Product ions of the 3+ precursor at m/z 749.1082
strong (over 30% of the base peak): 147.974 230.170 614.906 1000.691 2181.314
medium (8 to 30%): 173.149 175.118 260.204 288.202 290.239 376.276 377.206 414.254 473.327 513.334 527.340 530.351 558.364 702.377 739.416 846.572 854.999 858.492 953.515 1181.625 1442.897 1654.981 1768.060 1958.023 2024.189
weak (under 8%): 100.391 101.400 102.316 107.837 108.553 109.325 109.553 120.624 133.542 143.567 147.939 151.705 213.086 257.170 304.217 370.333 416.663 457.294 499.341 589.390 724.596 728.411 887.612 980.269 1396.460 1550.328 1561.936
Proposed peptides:
1. [+229.1629]-M[+15.9949]TLPDVDLDLK[+229.1629]GPK[+229.1629]: very high
Modified residues: a TMT 6/10/11-plex tag on the N-terminus, oxidation on M1, a TMT 6/10/11-plex tag on K11 and a TMT 6/10/11-plex tag on K14; Formula: C92[13C]12H176N19[15N]3O29S; Precursor error: +0.9 ppm; Backbone bonds with an ion: 11 of 13; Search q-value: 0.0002; Residues whose order the peaks leave open: P4-D5, V6-D7
Peaks accounted for:
230.170: cleaved tag
376.276: y1
377.206: b1
414.254: b2-CH4SO
473.327: y2
527.340: b3-CH4SO
530.351: y3
558.364: y6^2
614.906: y7^2
739.416: b5-CH4SO
858.492: b11^2
887.612: y4
953.515: b7-CH4SO
1000.691: y5
1181.625: b9-CH4SO
1442.897: y9
1654.981: y11
1768.060: y12

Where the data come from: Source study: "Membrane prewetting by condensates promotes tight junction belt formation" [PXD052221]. The sample analysed here came from Canis lupus familiaris. Experimental condition: strain: MDCK-II. Digestion of the proteins employed trypsin. For these measurements the instrument was Orbitrap Fusion Lumos.